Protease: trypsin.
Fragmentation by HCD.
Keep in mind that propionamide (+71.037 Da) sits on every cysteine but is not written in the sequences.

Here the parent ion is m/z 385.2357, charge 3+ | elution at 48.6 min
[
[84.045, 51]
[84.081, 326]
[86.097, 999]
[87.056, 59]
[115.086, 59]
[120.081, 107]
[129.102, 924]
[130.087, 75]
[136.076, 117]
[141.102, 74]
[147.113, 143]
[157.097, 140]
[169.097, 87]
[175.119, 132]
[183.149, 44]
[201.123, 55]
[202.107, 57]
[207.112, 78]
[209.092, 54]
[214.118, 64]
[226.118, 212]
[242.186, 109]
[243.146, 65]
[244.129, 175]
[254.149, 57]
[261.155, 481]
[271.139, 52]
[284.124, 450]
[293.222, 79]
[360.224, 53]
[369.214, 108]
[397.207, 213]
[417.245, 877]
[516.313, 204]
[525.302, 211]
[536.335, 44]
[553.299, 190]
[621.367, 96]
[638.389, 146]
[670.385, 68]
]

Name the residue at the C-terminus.
Lysine [K].

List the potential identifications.
LKPADLVGVNK
Estimated probability: 0.99

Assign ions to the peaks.
84.08 is immonium K-NH3, 86.10 is immonium L/I, 87.06 is immonium N, 129.10 is y1-H2O, 130.09 is y1-NH3, 141.10 is int(PA-CO), 147.11 is y1, 157.10 is int(VG), 169.10 is int(PA), 214.12 is int(VN), 242.19 is b2, 243.15 is y2-H2O, 244.13 is y2-NH3, 254.15 is b5-H2O^2, 261.16 is y2, 271.14 is int(GVN), 284.12 is int(PAD), 360.22 is y3, 397.21 is int(PADL), 417.25 is y4, 516.31 is y5, 525.30 is b5, 553.30 is int(PADLVG), 638.39 is b6

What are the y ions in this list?
y1, y2, y3, y4 and y5.

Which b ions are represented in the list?
b2, b5 and b6.